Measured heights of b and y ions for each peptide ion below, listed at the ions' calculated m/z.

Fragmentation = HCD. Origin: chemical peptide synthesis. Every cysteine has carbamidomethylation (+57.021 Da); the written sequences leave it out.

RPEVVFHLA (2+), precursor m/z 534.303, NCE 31
203.139 9 y2
340.198 6 y3
364.708 1 b6++
383.204 1 b3
433.238 100 b7++
482.272 2 b4
487.266 1 y4
489.780 23 b8++
581.341 9 b5
728.409 61 b6
865.468 17 b7

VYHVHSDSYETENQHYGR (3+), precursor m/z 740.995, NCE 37
175.119 10 y1
232.140 33 y2
263.139 4 b2
266.635 9 y4++
387.686 5 y6++
395.204 49 y3
400.198 100 b3
419.696 8 b7++
463.212 15 b8++
499.266 20 b4
502.731 8 y8++
532.263 43 y4
636.325 4 b5
659.789 3 b11++
660.321 19 y5
723.357 8 b6
774.364 43 y6
793.329 8 y13++
838.384 8 b7
861.859 28 y14++
903.407 31 y7
925.416 11 b8
1004.454 46 y8
1133.497 23 y9
1217.522 4 b10
1296.560 4 y10
1383.592 8 y11
1498.619 8 y12
1585.651 11 y13

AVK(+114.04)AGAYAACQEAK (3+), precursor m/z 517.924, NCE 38
147.113 17 y1
171.113 13 b2
218.150 31 y2
318.145 11 y5++
347.193 20 y3
353.663 5 y6++
389.182 4 y7++
413.251 12 b3
475.251 26 y4
484.288 8 b4
541.309 12 b5
612.346 37 b6
635.282 80 y5
691.330 1 y12++
706.319 100 y6
775.410 22 b7
777.356 59 y7
846.447 6 b8
940.419 8 y8
1011.456 2 y9
1068.478 7 y10
1139.515 3 y11

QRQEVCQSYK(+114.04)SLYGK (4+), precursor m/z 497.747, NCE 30
147.113 31 y1
204.134 78 y2
207.116 11 b3++
271.638 24 b4++
285.167 11 b2
321.172 7 b5++
367.198 88 y3
401.187 10 b6++
405.229 15 y6++
413.226 11 b3
480.282 27 y4
486.761 13 y7++
508.733 3 b8++
530.277 14 y8++
542.268 100 b4
567.314 95 y5
590.264 10 b9++
594.306 7 y9++
620.640 5 y14+++
641.337 49 b5
674.322 32 y10++
801.367 12 b6
809.452 30 y6
929.426 5 b7
972.515 15 y7
1016.458 5 b8
1059.547 25 y8
1179.521 5 b9